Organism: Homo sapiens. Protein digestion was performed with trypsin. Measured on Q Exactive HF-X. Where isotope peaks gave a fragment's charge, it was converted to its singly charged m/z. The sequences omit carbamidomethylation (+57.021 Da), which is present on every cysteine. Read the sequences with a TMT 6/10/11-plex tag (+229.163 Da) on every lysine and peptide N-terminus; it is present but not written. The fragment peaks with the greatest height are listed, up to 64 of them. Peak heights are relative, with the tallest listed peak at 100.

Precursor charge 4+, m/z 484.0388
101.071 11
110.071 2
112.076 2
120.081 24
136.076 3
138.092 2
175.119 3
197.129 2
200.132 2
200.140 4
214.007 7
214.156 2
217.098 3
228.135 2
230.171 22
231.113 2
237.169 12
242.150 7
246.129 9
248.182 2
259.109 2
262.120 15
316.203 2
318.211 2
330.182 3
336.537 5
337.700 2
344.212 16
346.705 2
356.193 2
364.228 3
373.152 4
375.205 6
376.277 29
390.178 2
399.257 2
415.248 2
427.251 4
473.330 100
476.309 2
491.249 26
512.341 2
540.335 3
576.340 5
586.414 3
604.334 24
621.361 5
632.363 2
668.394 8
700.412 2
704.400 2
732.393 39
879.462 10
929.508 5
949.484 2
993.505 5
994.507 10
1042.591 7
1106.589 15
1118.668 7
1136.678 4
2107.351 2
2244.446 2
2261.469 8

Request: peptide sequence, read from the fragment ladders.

The neutral mass is 1932.126 Da for the 4+ precursor at m/z 484.0388.

y ions read from the C-terminal end; the starting point is water plus a proton (19.018):
y1 376.277: +357.259 = K(+229.16)
y2 473.330: +97.053 = P
y3 586.414: +113.084 = L/I
Beyond the last y ion, up to the whole peptide (MH+): 1346.72 = a gap that this step does not resolve

In the b series, reading runs from the N-terminus and begins at a proton (1.007):
b1 344.212: +343.205 = N with the terminal +229.16
b2 491.249: +147.037 = M(+15.99)
b3 604.334: +113.085 = L/I
b4 732.393: +128.059 = Q
b5 879.462: +147.069 = F
b6 993.505: +114.043 = N
b7 1106.589: +113.084 = L/I

b 1106.589 plus y 586.414 differs from the neutral mass plus two protons by 241.14 = a gap that could be L/I + Q

So far the sequence reads NM(+15.99)LQFNL<241.14>LPK, with masses in place of the unread parts. Each L may be isoleucine.

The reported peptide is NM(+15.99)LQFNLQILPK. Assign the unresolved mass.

- QI: calculated 241.143, observed 241.14
Peptide mass: 1932.127 Da (calculated).

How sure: 99%
Marked peaks: {"101.071": "immonium Q", "120.081": "immonium F", "200.140": "int NL-CO", "214.156": "int LQ-CO", "228.135": "int NL", "230.171": "cleaved tag", "237.169": "y2++", "242.150": "int LQ", "262.120": "int FN", "344.212": "b1", "356.193": "int NLQ", "375.205": "int FNL", "376.277": "y1", "390.178": "int QFN", "427.251": "b2-CH4SO", "473.330": "y2", "491.249": "b2", "540.335": "b3-CH4SO", "576.340": "a3", "586.414": "y3", "604.334": "b3", "668.394": "b4-CH4SO", "704.400": "a4", "732.393": "b4", "879.462": "b5", "929.508": "b6-CH4SO", "993.505": "b6", "1042.591": "b7-CH4SO", "1106.589": "b7"}